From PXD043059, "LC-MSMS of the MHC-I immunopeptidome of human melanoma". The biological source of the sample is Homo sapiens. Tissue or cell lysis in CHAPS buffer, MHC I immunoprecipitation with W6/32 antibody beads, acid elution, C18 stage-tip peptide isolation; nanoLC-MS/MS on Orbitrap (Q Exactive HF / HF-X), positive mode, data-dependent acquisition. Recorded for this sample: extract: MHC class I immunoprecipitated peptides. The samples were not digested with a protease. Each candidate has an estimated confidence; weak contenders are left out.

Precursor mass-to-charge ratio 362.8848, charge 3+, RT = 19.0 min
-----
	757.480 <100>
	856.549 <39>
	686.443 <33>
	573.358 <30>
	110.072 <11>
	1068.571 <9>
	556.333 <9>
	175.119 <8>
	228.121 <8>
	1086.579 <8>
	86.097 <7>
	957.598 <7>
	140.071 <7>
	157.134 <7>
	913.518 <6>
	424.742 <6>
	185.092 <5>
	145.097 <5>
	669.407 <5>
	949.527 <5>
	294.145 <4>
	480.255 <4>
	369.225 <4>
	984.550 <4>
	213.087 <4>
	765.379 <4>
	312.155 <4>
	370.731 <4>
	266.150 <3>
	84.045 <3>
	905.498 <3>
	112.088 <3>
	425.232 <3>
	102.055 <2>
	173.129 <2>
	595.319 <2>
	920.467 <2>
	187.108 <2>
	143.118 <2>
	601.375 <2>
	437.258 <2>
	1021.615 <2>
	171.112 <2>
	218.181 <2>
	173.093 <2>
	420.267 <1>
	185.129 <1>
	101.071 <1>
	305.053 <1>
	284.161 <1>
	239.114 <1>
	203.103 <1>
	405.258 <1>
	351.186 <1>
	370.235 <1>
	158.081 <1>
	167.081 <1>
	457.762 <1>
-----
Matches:
1. ETVAIGGKRR (0.99)
Calculated monoisotopic mass: 1085.6305 Da; Precursor error: +1.9 ppm; Matched intensity: 67%; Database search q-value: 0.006; From protein: TATA box-binding protein-associated factor RNA polymerase I subunit A (TAF1A, Q15573); Protein positions: 38-47; Measured neutral mass: 1085.633 Da; Residues whose order the peaks leave open: G6-R9
Fragment matches: immonium E-H2O = 84.05 | immonium L/I = 86.10 | a1 = 102.06 | immonium R-NH3 = 112.09 | internal-VA-CO = 143.12 | internal-AI-CO = 157.13 | internal-VA = 171.11 | y1 = 175.12 | internal-AI = 185.13 | a2 = 203.10 | b2-H2O = 213.09 | b3-H2O = 312.16 | y7-NH3^2 = 370.73 | y8-NH3^2 = 420.27 | y5-NH3 = 556.33 | y5 = 573.36 | y6 = 686.44 | y7 = 757.48 | y8 = 856.55 | y9 = 957.60